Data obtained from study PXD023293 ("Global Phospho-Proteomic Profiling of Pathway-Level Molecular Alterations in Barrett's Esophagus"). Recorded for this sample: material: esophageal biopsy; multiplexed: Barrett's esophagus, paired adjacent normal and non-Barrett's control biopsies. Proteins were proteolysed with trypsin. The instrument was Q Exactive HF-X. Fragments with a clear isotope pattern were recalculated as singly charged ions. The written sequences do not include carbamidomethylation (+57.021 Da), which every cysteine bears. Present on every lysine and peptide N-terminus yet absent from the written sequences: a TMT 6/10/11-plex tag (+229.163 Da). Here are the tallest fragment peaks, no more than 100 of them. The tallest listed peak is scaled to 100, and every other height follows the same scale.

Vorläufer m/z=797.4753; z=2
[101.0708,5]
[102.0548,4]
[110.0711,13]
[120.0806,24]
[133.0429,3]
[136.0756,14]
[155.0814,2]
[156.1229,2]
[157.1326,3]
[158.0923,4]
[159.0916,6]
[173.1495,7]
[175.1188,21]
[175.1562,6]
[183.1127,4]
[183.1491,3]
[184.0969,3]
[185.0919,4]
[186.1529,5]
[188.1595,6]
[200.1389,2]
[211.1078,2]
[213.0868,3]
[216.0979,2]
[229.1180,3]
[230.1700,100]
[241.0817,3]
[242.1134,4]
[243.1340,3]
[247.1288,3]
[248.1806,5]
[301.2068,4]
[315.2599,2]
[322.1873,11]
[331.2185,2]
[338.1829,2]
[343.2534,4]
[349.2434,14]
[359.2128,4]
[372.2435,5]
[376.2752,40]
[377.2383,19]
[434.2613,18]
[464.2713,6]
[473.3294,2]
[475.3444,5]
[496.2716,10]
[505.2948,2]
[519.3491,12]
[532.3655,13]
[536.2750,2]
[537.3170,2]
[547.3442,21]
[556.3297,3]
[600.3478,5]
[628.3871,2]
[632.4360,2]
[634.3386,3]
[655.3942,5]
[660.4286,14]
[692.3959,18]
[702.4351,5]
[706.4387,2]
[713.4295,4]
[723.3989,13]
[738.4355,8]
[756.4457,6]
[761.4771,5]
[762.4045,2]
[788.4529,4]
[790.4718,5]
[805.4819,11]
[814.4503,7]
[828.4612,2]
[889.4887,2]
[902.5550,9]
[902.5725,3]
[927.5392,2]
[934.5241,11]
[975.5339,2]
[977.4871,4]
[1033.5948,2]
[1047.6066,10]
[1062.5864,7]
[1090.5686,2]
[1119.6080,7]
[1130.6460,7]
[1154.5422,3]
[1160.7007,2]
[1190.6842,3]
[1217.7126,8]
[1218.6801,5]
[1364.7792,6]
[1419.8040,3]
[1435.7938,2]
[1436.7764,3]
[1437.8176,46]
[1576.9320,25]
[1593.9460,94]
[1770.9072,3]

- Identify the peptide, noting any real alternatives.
  FGLLEICGVK
Assignment confidence: confident, 99%

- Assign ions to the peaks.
  102.0548: imm(E), 120.0806: imm(F), 133.0429: imm(C(cam)), 230.1700: cleaved tag, 349.2434: a1, 376.2752: y1, 377.2383: b1, 434.2613: b2, 475.3444: y2, 519.3491: a3, 532.3655: y3, 547.3442: b3, 632.4360: a4, 660.4286: b4, 692.3959: y4, 788.4529: y5-NH3, 805.4819: y5, 902.5550: b6, 934.5241: y6, 1047.6066: y7, 1062.5864: b7, 1119.6080: b8, 1160.7007: y8, 1190.6842: a9, 1217.7126: y9, 1218.6801: b9, 1593.9460: prec